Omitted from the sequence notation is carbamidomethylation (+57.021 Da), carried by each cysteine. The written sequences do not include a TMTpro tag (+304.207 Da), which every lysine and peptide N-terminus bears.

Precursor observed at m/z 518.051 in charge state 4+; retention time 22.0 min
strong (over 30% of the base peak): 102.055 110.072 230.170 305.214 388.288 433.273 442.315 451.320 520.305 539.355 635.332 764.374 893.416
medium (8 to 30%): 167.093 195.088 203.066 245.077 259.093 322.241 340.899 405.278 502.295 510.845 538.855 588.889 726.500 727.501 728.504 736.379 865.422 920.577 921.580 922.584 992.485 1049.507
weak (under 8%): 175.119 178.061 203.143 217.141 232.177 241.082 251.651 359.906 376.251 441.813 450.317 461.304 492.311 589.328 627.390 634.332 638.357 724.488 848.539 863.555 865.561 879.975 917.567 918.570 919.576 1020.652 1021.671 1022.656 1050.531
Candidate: QSDEEVGHKK
Chance of being right: 0.99
Explained intensity: 74%
Bonds covered: 9 of 9
Measured neutral mass: 2068.175 Da
Stretches of unproven order: none
Assignments: [(635.332, "b3"), (451.320, "y1"), (539.355, "y4^2"), (102.055, "imm. E"), (110.072, "imm. H"), (893.416, "b5"), (433.273, "b1"), (764.374, "b4"), (442.315, "y2^2"), (305.214, "intact tag"), (520.305, "b2"), (510.845, "y3^2"), (588.889, "y5^2"), (1049.507, "b7"), (865.422, "a5"), (195.088, "GH internal"), (167.093, "GH-28 internal"), (736.379, "a4"), (340.899, "y3^3"), (502.295, "b2-18"), (203.066, "SD internal"), (405.278, "a1"), (245.077, "DE internal"), (992.485, "b6"), (259.093, "EE internal"), (241.082, "EE-18 internal"), (359.906, "y4^3"), (492.311, "a2"), (627.390, "GHK internal")]

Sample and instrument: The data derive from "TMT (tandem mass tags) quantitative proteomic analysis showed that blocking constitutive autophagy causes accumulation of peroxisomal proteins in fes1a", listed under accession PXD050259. The sample material stems from Arabidopsis thaliana. Nine-day-old seedlings were lysed in SDT buffer, digested with trypsin by FASP, and 100 µg peptides per sample were TMT-labelled. The pooled peptides were fractionated and analysed by LC-MS/MS on a Q Exactive HF. Conditions of this sample: material: seedlings; medium: MS solid medium. Protein cleavage by trypsin. Instrument and fragmentation method: Q Exactive HF, HCD.